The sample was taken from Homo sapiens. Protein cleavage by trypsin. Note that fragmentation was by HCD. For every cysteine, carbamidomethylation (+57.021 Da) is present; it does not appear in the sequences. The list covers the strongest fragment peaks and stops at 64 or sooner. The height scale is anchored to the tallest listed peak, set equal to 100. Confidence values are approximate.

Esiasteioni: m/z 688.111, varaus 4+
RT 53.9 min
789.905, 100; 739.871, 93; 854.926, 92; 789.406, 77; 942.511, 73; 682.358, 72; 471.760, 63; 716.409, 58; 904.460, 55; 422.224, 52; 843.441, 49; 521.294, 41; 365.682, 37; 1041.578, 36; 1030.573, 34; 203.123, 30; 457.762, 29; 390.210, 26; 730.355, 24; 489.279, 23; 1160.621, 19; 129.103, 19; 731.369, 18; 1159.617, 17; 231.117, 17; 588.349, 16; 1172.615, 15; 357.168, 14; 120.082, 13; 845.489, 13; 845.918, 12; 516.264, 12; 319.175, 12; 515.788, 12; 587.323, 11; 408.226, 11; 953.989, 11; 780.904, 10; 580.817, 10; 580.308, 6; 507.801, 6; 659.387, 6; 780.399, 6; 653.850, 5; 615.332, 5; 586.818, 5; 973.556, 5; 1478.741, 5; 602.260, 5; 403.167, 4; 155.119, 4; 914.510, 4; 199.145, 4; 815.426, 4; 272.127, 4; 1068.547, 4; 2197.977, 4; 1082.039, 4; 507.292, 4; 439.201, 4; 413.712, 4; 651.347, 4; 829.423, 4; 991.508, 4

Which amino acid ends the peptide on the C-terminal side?
Arginine, i.e. R.

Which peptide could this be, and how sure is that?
{"KYSHVDLVVMVDGFEGEKGAVVAGSR": "99%"}

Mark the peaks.
319.175 = y3 +GSR; 390.210 = y4 +A; 489.279 = y5 +V; 588.349 = y6 +V; 659.387 = y7 +A; 716.409 = y8 +G; 973.556 = y10 +EK; 1030.573 = y11 +G; 515.788 = y11(2+); 1159.617 = y12 +E; 580.308 = y12(2+); 653.850 = y13(2+) +F; 682.358 = y14(2+) +G; 1478.741 = y15 +D; 739.871 = y15(2+); 789.406 = y16(2+) +V; 854.926 = y17(2+) +M; 904.460 = y18(2+) +V; 953.989 = y19(2+) +V; 516.264 = b4; 615.332 = b5 +V; 730.355 = b6 +D; 365.682 = b6(2+); 843.441 = b7 +L; 422.224 = b7(2+); 942.511 = b8 +V; 471.760 = b8(2+); 1041.578 = b9 +V; 521.294 = b9(2+); 1172.615 = b10 +M; 586.818 = b10(2+); 780.399 = y16-18(2+); 845.918 = y17-18(2+); 357.168 = b6-17(2+); 413.712 = b7-17(2+); 914.510 = a8; 199.145 = internal-VV; 203.123 = internal-VM-28; 231.117 = internal-VM; 272.127 = internal-VDG; 403.167 = internal-MVDG; 120.082 = Imm-F; 780.904 = y16-18(2+) isotope; 789.905 = y16(2+) isotope; 1160.621 = y12 isotope

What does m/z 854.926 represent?
The signal at m/z 854.926 is annotated y17(2+): the last 17 residues (MVDGFEGEKGAVVAGSR), charge 2+.

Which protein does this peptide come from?
Serine--tRNA ligase, cytoplasmic (SARS1, P49591), residues 167 to 192.